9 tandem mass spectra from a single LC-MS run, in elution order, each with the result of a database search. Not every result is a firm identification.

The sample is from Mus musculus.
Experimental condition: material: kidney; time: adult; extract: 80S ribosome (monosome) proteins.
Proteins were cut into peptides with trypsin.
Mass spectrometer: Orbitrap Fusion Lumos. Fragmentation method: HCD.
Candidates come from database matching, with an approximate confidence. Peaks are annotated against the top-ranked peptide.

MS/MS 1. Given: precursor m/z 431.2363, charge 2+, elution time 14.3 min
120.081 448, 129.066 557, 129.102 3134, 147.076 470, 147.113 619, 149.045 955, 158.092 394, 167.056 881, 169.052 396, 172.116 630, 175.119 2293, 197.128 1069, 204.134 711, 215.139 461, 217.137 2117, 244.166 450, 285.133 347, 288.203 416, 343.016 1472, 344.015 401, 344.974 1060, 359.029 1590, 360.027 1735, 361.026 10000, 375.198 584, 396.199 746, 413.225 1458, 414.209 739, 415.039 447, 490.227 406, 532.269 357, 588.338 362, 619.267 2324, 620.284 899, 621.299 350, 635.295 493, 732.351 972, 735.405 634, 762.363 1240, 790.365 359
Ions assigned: 147.113 y1, 620.284 y5, 129.102 y1-H2O, 285.133 b5-H2O^2+
Candidate sequences: {"KLDDDKK": 0.50, "KEIESQK": 0.05, "anything else": 0.45}
More than one sequence is compatible with the scan.

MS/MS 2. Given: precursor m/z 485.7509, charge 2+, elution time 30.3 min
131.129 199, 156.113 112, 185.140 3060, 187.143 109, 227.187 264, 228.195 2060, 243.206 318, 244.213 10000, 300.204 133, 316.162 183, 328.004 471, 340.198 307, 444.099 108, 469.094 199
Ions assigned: no ion series assigned
Candidate sequences: {"DVLNDAAPR": 0.60, "anything else": 0.40}

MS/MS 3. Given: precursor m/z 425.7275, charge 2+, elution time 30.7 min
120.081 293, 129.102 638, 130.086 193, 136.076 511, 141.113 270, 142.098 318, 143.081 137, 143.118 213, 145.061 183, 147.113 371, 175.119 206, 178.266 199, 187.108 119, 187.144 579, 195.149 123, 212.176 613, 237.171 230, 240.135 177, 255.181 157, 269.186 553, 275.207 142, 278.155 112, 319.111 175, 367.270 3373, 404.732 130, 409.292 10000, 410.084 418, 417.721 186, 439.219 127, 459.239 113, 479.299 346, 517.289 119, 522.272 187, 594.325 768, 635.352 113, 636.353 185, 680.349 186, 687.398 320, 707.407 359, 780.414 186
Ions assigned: 147.113 y1, 278.155 y2, 522.272 y4, 680.349 y6, 129.102 y1-H2O, 130.086 y1-NH3, 240.135 b3-H2O, 143.118 a2, 120.081 Imm-F
Candidate sequences: {"VASAPFMK": 0.90}

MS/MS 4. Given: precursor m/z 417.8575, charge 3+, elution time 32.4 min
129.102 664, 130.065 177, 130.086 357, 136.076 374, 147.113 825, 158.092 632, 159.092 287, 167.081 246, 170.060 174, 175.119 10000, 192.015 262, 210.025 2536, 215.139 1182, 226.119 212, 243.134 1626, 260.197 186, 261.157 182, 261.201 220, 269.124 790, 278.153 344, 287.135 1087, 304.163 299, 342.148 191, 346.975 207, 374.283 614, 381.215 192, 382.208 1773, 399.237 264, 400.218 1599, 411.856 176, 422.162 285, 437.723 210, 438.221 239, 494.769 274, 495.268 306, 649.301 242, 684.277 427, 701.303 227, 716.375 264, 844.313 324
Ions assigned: 147.113 y1, 278.153 y2, 701.303 b5, 129.102 y1-H2O, 130.086 y1-NH3, 684.277 b5-NH3, 342.148 b5-H2O^2+, 844.313 b6-NH3, 422.162 b6-H2O^2+, 411.856 prec-H2O^3+, 159.092 Imm-W
Candidate sequences: {"QWRDDC(cam)LMK": 0.90}

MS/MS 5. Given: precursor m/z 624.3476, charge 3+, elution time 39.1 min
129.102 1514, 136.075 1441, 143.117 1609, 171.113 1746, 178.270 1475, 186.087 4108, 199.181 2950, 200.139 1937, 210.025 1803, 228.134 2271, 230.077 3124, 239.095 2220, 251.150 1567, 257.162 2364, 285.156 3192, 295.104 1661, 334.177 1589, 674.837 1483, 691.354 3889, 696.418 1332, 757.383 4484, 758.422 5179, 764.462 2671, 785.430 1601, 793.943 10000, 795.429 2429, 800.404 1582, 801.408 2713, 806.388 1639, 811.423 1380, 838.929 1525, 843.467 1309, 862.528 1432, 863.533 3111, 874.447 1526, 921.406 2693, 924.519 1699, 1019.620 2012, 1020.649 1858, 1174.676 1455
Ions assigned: 696.418 y6, 924.519 y8, 1174.676 y10, 758.422 y14^2+, 793.943 y15^2+, 843.467 y16^2+, 186.087 b3, 285.156 b4, 129.102 y1-H2O, 785.430 y15-NH3^2+, 257.162 a4, 228.134 internal-GAV
Candidate sequences: {"GGAVAGNVAHILDLNHGKK": 0.90}

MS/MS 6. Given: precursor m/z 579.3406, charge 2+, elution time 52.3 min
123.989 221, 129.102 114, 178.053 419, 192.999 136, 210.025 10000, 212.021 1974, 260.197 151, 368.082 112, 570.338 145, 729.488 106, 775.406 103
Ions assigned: 260.197 y2, 729.488 y6, 129.102 y1-H2O, 570.338 prec-H2O^2+
Candidate sequences: {"EDALKLVELK": 0.60, "anything else": 0.40}

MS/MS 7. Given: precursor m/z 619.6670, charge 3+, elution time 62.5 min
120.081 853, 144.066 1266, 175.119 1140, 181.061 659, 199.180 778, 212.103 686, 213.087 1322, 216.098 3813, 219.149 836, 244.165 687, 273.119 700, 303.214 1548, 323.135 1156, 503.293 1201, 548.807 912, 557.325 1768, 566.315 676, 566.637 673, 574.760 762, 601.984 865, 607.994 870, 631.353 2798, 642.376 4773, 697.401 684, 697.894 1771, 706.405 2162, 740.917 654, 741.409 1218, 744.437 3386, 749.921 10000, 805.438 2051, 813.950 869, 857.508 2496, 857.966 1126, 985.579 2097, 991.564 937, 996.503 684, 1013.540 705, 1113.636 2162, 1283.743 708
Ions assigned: 175.119 y1, 303.214 y2, 503.293 y4, 631.353 y5, 744.437 y6, 985.579 y8, 1113.636 y9, 557.325 y9^2+, 1283.743 y11, 642.376 y11^2+, 706.405 y12^2+, 749.921 y13^2+, 813.950 y14^2+, 144.066 b1, 548.807 y9-NH3^2+, 697.401 y12-H2O^2+, 697.894 y12-NH3^2+, 740.917 y13-H2O^2+, 741.409 y13-NH3^2+, 805.438 y14-NH3^2+, 213.087 b2-H2O, 216.098 internal-SQ, 273.119 internal-SQG
Candidate sequences: {"(ac)-TSQSQGIQQLLQAEKR": 0.99}

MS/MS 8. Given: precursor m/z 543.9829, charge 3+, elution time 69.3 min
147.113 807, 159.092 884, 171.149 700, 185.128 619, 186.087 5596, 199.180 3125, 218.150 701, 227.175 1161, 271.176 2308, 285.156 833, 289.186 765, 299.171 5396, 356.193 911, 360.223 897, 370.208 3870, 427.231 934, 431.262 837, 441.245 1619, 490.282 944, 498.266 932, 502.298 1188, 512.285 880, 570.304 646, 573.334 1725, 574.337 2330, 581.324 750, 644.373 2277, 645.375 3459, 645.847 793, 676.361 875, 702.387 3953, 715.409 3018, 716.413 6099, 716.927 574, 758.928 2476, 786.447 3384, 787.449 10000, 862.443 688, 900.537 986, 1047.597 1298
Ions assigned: 147.113 y1, 1047.597 y8, 581.324 y9^2+, 645.847 y10^2+, 702.387 y11^2+, 758.928 y12^2+, 227.175 b2, 199.180 a2, 159.092 Imm-W
Candidate sequences: {"ILIENPKQWLTFK": 0.99}

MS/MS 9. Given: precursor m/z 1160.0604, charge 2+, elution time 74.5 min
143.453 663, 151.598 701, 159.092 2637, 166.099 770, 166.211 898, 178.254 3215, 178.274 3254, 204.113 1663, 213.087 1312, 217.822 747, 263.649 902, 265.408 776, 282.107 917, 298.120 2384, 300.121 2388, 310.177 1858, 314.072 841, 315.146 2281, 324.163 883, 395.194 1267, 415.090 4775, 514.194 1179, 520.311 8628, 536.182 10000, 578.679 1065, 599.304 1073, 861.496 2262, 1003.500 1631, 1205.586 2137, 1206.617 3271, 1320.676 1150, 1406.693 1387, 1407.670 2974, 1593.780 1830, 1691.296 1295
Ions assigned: 310.177 y2, 520.311 y4, 861.496 y7, 1205.586 y10, 1406.693 y12, 315.146 b2, 298.120 b2-NH3, 282.107 internal-PDS-H2O, 300.121 internal-PDS, 599.304 internal-PDSISV, 159.092 Imm-W
Candidate sequences: {"WQPDSISVSNPSC(cam)PMIPLYK": 0.90}